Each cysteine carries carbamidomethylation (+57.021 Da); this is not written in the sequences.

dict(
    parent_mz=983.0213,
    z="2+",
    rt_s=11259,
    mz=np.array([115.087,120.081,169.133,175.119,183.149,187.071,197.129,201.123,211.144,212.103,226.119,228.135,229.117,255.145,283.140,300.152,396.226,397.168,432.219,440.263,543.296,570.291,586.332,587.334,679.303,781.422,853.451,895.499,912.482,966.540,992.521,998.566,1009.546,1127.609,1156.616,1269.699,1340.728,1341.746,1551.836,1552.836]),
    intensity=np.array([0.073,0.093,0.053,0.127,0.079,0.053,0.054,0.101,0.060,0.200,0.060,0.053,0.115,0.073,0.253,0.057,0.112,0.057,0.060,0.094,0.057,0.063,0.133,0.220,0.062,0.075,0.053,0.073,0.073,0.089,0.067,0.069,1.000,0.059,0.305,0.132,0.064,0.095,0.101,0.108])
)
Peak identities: 1009.546 = y9 | 1156.616 = y10 | 283.140 = int ANP | 587.334 = y5 | 212.103 = int NP | 1269.699 = y11 | 175.119 = y1 | 229.117 = b2 | 396.226 = int PNAL | 1552.836 = y14 isotope | 1551.836 = y14 | 201.123 = a2 | 440.263 = y4 | 120.081 = Imm-F | 255.145 = y2-NH3 | 912.482 = y8 | 992.521 = y9-NH3 | 1340.728 = y12 | 570.291 = y10-NH3^2+ | 679.303 = b7-NH3 | 543.296 = int PNALF | 397.168 = b4-NH3 | 300.152 = b3 | 197.129 = int PV | 187.071 = int DA | 169.133 = int PV-CO
Peptide: IDANPNALFPPVEFPAPR [99%]
PTMs: none; Chemical formula: C92H137N23O25; Precursor error: +6.3 ppm; Share of listed intensity explained: 78%; Bonds covered: 11 of 17; Organism: Homo sapiens; Residues the ladder does not order: I1-D2, P5-N6, P11-E13, P15-P17

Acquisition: Organism: Homo sapiens. The sample: material: breast tumour tissue (FFPE) spiked with super-SILAC mix. Ion dissociation was performed by HCD.